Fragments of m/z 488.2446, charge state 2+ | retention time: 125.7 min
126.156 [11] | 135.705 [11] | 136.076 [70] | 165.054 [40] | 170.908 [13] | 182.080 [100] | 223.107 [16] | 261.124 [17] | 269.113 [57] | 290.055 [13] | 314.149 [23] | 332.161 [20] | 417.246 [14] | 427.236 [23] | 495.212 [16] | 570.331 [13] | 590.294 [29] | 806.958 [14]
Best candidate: YPFSIVSY (prob. 70%); alternatively something else (prob. 30%)
Neutral mass: 974.475 Da
Explained peaks: y1 = 182.080, imm. Y = 136.076, y2 = 269.113, b5-H2O = 590.294, int(PFS-H2O) = 314.149, int(PFS) = 332.161, b2 = 261.124

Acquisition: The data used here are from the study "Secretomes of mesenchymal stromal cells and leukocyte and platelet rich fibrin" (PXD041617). This one is from Homo sapiens. Experimental condition: material: L-PRF conditioned medium; extract: conditioned medium, 3 kDa ultrafiltration. Peptides were generated by digestion with trypsin. Tandem mass spectra were obtained on LTQ Orbitrap Elite by means of HCD fragmentation.